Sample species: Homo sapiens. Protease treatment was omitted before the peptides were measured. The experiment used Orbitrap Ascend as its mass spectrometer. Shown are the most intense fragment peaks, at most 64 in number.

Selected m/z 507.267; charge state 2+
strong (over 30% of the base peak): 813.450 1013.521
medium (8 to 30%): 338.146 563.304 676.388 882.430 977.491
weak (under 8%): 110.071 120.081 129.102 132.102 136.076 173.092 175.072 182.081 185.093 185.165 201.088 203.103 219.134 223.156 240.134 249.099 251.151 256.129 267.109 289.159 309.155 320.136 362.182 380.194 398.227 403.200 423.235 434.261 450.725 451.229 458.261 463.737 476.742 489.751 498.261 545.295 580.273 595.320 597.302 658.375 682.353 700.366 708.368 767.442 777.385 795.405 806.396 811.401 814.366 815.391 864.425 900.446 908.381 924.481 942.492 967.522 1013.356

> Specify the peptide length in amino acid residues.
Peptide length = 9 residues.

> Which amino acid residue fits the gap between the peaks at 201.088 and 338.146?
The gap equals 137.058 and corresponds to histidine (H), which has a residue mass of 137.059.

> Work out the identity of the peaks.
- imm H, 110.07
- y1, 132.10
- a2, 173.09
- SS internal, 175.07
- b2, 201.09
- y2, 219.13
- HL-CO internal, 223.16
- EH-H2O internal, 249.10
- HL internal, 251.15
- EH internal, 267.11
- b3-H2O, 320.14
- b3, 338.15
- EHL-H2O internal, 362.18
- EHL internal, 380.19
- a4, 423.24
- y4, 434.26
- b4, 451.23
- LEKS internal, 458.26
- prec-H2O²⁺, 498.26
- y5-H2O, 545.30
- y5, 563.30
- b5, 580.27
- y6-H2O, 658.38
- y6, 676.39
- b6, 708.37
- b7-H2O, 777.39
- b7, 795.41
- y7, 813.45
- b8-H2O, 864.43
- b8, 882.43
- y8-H2O, 924.48
- y8, 942.49
- prec, 1013.52

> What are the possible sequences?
{"AEHLEKSSL": "secure"}

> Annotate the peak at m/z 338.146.
At m/z 338.146 the ion is b3, which denotes the first 3 residues (AEH), charge 1+.